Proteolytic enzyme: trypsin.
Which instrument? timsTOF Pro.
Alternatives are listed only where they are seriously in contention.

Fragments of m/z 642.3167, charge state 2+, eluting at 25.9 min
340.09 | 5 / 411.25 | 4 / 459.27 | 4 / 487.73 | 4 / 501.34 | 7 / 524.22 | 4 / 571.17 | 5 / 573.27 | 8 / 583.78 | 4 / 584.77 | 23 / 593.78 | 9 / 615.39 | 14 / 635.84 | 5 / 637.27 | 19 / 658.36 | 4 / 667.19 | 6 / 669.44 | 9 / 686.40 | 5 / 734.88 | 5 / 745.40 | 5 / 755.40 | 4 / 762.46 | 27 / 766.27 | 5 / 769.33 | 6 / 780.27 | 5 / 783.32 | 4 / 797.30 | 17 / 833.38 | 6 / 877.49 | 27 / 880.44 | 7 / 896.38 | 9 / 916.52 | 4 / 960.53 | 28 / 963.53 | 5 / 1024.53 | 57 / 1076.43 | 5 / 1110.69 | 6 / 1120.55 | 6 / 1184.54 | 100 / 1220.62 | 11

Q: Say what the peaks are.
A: y4 = 501.34; y5 +N = 615.39; y6 +F = 762.46; y7 +D = 877.49; y8 +M[+15.9949] = 1024.53; y9 +C[+57.0215] = 1184.54; b7 = 896.38; y8-CH4SO = 960.53; y9-CH4SO = 1120.55; y9-H2O 2+ = 583.78; b6-NH3 = 766.27

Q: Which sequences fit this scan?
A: VC[+57.0215]M[+15.9949]DFNIIQK
Reliability: 99%
Competing matches: none

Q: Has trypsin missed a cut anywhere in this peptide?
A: Count: 0.

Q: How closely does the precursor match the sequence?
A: The expected m/z is 642.3098, making the error +10.8 ppm.